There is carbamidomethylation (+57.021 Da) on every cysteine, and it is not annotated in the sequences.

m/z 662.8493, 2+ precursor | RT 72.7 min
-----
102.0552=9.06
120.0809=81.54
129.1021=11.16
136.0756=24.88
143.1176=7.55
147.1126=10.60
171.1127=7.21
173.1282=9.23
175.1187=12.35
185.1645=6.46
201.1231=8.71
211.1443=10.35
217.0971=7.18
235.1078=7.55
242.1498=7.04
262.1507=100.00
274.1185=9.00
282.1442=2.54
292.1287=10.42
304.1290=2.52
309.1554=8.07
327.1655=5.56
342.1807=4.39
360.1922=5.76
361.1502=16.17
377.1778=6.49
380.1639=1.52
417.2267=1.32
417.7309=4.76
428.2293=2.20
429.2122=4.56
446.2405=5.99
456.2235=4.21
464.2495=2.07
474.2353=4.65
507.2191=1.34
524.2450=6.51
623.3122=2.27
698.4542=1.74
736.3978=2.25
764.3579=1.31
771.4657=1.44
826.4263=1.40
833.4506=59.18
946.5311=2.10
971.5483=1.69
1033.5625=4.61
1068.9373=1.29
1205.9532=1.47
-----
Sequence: GSFSLPLVFN(deam)SR
Estimated probability: 99%
Modified residues: deamidation on N10
Formula: C61H93N15O18
Theoretical neutral mass: 1323.6823 Da
Error: +1.3 ppm
Explained intensity: 72%
Cleavages seen: 9 of 11
Measured neutral mass: 1323.684 Da
Order not fixed by the main ion series: G1-F3
Peak identities: [(120.0809, "Imm-F"), (173.1282, "internal SL-CO"), (175.1187, "y1"), (201.1231, "internal SL"), (211.1443, "internal LP"), (217.0971, "internal SF-H2O"), (235.1078, "internal SF"), (262.1507, "y2"), (274.1185, "b3-H2O"), (292.1287, "b3"), (360.1922, "y6-NH3(2+)"), (361.1502, "b4-H2O"), (377.1778, "y3"), (417.2267, "y7(2+)"), (474.2353, "b5-H2O"), (507.2191, "y4-NH3"), (524.2450, "y4"), (623.3122, "y5"), (736.3978, "y6"), (833.4506, "y7"), (946.5311, "y8"), (1033.5625, "y9")]

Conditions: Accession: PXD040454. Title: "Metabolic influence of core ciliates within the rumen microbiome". The specimen is from Capra hircus. The sample: material: rumen fluid. Protease: trypsin. Instrument for these spectra: Q Exactive HF.